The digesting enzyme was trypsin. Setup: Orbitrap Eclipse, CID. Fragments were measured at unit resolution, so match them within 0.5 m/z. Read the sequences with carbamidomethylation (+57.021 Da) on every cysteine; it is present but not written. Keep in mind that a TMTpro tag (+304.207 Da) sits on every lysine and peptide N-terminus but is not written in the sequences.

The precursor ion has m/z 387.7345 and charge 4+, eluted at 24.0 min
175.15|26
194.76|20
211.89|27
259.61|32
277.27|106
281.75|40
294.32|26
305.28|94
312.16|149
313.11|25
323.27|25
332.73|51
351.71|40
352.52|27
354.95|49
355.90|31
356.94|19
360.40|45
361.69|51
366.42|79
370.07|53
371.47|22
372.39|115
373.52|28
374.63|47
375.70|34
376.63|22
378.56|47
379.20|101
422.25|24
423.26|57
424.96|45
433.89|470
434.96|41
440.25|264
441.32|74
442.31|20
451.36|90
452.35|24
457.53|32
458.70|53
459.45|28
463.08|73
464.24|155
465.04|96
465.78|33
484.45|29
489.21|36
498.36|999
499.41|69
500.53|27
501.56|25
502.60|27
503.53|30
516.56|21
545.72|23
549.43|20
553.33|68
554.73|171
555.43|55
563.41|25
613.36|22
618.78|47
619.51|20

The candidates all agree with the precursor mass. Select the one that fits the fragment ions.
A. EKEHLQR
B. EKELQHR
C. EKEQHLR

B, namely EKELQHR. Matching the b and y ions to the spectrum gives 8 for A, 11 for B and 8 for C.

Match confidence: good
Fragment ions:
y1 175.15
y4²⁺ 277.27
y2 312.16
y6³⁺ 372.39
b2²⁺ 433.89
y3 440.25
y3 iso1 441.32
b3²⁺ 498.36
y4 553.33
b4²⁺ 554.73